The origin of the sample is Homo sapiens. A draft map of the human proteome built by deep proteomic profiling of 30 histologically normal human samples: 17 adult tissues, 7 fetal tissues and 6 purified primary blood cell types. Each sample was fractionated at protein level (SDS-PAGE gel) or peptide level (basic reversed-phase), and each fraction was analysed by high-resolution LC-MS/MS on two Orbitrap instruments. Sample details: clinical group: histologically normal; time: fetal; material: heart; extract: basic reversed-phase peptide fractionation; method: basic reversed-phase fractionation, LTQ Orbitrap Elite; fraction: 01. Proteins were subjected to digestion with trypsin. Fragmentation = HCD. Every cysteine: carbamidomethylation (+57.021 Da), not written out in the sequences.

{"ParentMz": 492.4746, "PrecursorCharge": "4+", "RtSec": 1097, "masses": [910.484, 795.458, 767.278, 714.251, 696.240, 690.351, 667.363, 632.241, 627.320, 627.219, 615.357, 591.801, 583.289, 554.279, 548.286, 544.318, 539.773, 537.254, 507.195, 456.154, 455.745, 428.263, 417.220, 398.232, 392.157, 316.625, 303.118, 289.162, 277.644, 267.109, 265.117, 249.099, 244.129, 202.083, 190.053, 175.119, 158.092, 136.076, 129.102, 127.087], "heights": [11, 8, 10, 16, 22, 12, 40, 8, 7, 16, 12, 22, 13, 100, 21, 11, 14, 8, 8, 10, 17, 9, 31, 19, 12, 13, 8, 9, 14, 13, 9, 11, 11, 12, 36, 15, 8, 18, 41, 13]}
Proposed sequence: [Acetyl]-M[Oxidation]EHNGSASNADKIHQNR
ID confidence: 99%
Mods: acetylation on the N-terminus and oxidation on M1 | Calculated mass: 1965.8711 Da | Precursor mass error: -0.9 ppm | Matched intensity: 76% | Order not shown by the fragments: E2-H3, N4-G5, N9-A10
Peaks accounted for: 158.092 (y(1)-NH3), 175.119 (y(1)), 190.053 (b(1)), 202.083 (int(SN)), 244.129 (int(DK)), 249.099 (int(EH-H2O)), 267.109 (int(EH)), 277.644 (y(4)²⁺), 289.162 (y(2)), 392.157 (b(3)-CH4SO), 398.232 (y(6)²⁺), 417.220 (y(3)), 455.745 (y(7)²⁺), 456.154 (b(3)), 537.254 (y(4)-NH3), 539.773 (y(9)-NH3²⁺), 548.286 (y(9)²⁺), 554.279 (y(4)), 583.289 (y(10)-NH3²⁺), 591.801 (y(10)²⁺), 627.219 (b(5)), 627.320 (y(11)²⁺), 667.363 (y(5)), 696.240 (b(6)-H2O), 714.251 (b(6)), 767.278 (b(7)-H2O), 795.458 (y(6)), 910.484 (y(7))